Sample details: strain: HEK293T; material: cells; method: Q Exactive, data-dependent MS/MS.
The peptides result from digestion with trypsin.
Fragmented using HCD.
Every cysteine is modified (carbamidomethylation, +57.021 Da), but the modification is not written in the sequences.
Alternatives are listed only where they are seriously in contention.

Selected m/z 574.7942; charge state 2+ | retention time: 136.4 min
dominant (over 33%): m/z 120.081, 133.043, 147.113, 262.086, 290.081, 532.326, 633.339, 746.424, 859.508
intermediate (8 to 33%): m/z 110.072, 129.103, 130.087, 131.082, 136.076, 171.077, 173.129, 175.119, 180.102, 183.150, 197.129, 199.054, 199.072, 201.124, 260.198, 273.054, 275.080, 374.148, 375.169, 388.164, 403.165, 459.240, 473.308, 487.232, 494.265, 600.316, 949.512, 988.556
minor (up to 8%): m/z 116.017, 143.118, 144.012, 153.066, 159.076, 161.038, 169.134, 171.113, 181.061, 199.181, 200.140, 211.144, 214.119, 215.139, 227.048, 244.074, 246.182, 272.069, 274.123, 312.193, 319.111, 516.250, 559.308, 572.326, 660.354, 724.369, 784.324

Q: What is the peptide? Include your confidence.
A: CEILCNVIK
Posterior probability: 99%

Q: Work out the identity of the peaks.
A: 290.081 (b2), 746.424 (y6), 262.086 (a2), 859.508 (y7), 633.339 (y5), 147.113 (y1), 133.043 (a1), 403.165 (b3), 129.103 (y1-H2O), 130.087 (y1-NH3), 487.232 (LCNV internal), 374.148 (CNV internal), 260.198 (y2), 473.308 (y4), 275.080 (CN internal), 988.556 (y8), 375.169 (a3), 388.164 (LCN internal), 272.069 (b2-H2O), 274.123 (LC internal), 516.250 (b4), 214.119 (NV internal)

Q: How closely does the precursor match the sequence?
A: By calculation the m/z is 574.7938, which means an error of +0.8 ppm.